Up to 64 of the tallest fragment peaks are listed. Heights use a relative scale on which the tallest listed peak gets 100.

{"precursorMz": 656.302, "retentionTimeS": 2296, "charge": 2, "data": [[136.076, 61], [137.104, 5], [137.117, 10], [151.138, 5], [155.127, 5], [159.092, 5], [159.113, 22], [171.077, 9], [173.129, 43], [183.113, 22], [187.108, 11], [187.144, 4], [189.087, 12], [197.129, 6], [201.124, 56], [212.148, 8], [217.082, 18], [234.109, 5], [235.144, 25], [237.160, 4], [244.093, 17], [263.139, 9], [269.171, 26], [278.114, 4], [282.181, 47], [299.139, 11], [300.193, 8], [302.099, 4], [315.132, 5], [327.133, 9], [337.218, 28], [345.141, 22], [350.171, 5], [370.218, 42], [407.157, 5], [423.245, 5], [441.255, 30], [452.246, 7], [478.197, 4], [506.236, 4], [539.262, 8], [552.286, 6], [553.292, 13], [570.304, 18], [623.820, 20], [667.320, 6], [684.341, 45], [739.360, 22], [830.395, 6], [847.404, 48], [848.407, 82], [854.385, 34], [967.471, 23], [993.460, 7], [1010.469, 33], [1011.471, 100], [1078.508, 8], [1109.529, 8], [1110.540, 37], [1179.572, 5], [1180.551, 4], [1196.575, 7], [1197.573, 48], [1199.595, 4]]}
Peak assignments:
151.138 y1
337.218 y2
452.246 y3
553.292 y4
739.360 y6
854.385 y7
967.471 y8
217.082 b2
345.141 b3
1078.508 y9-17
539.262 y9-18^2
327.133 b3-18
189.087 a2
159.092 W immonium
Candidates, best first:
#1 TDQLDGETDWK[+4.0251], probability 0.99
Theoretical neutral mass: 1310.5928 Da
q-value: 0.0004
Measured neutral mass: 1310.589 Da
Order not shown by the fragments: T1-D2, G6-E7

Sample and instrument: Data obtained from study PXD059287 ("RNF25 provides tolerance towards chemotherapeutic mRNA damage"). Material from Homo sapiens was analysed. Sample conditions: strain: HAP1; material: cells; dose: 5 µM; time: 4 hours; extract: diGly (ubiquitin remnant) peptide enrichment. Cleaved with trypsin. The mass spectrometer used was Q Exactive Plus, with HCD as the fragmentation method.